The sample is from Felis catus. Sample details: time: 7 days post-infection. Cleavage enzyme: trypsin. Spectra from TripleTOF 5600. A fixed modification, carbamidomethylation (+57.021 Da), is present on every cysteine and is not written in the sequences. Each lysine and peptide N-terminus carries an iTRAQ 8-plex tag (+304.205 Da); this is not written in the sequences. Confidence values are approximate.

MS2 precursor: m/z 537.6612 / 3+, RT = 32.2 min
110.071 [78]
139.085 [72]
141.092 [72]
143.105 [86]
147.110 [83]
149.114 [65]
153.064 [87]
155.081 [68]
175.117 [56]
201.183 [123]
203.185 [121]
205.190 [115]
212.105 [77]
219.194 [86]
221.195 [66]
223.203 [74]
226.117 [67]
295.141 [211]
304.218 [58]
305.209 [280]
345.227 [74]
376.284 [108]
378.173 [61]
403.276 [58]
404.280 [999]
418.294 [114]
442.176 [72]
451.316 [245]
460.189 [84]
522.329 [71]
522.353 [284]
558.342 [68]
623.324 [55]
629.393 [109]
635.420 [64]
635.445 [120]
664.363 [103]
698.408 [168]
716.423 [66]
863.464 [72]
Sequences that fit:
- VPGASM[Oxidation]LLAK: 99%
Modified residues: oxidation on M6
Mass error: -4.3 ppm
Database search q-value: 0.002
Source protein: methylmalonate-semialdehyde dehydrogenase (CoA acylating) (ALDH6A1, A0ABI8AAA9)
Residues: 249-258
Taxon: Felis catus
Order not shown by the fragments: P2-A4
Assigned peaks:
110.071 [78] unknown
139.085 [72] unknown
141.092 [72] unknown
143.105 [86] unknown
147.110 [83] unknown
149.114 [65] unknown
153.064 [87] unknown
155.081 [68] int PG
175.117 [56] unknown
201.183 [123] unknown
203.185 [121] unknown
205.190 [115] unknown
212.105 [77] unknown
219.194 [86] unknown
221.195 [66] unknown
223.203 [74] unknown
226.117 [67] int PGA
295.141 [211] unknown
304.218 [58] unknown
305.209 [280] unknown
345.227 [74] unknown
376.284 [108] a1
378.173 [61] unknown
403.276 [58] unknown
404.280 [999] b1
418.294 [114] unknown
442.176 [72] unknown
451.316 [245] y1
460.189 [84] int PGASM[Oxidation]
522.329 [71] unknown
522.353 [284] y2
558.342 [68] unknown
623.324 [55] unknown
629.393 [109] b4
635.420 [64] unknown
635.445 [120] y3
664.363 [103] unknown
698.408 [168] b5-H2O
716.423 [66] b5
863.464 [72] b6